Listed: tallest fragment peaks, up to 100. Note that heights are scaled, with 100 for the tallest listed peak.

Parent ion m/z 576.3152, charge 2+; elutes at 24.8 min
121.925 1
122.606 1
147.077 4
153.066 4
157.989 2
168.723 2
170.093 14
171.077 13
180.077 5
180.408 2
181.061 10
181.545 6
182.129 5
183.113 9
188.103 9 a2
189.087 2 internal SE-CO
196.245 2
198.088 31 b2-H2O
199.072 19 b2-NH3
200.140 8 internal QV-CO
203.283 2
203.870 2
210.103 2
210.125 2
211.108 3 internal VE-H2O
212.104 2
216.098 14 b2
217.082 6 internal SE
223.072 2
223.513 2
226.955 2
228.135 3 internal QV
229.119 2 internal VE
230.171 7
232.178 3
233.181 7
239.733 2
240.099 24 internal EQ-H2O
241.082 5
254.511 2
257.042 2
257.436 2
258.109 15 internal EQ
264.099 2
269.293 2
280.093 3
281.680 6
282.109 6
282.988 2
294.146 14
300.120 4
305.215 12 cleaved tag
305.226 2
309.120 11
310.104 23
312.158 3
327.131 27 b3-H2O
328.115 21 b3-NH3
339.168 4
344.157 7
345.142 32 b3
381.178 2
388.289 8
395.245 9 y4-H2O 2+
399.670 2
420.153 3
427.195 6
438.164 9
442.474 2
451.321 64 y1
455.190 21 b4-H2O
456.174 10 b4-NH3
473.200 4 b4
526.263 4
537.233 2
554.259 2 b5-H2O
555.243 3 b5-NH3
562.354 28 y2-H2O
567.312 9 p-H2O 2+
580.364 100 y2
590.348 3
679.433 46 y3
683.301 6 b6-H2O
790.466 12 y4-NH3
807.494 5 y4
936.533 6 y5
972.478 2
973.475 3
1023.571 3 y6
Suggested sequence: QSEQVEK[+304.2071] (confidence 0.99)
Mods: a TMTpro tag on K7
Chemical formula: C42[13C]7H83N11[15N]2O18
Theoretical neutral mass: 1150.6155 Da
Precursor mass error: +0.3 ppm
Backbone bonds with an ion: 6 of 6
From protein: Clathrin light chain B (Cltb, Q6IRU5)
Protein positions: 143-149
Neutral mass: 1150.616 Da
Stretches of unproven order: none

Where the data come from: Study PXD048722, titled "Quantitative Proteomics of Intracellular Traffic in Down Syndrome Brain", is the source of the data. The biological material was derived from Mus musculus. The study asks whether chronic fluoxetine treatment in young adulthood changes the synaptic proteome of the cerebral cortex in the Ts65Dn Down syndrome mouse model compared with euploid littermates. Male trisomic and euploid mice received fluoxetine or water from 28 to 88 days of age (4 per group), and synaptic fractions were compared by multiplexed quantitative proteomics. The sample: strain: Ts65Dn x B6C3F1 offspring; material: cerebral cortex synaptic fraction; extract: Triton-insoluble synaptic fraction. Cleavage enzyme: trypsin. Spectrometer: Orbitrap Fusion.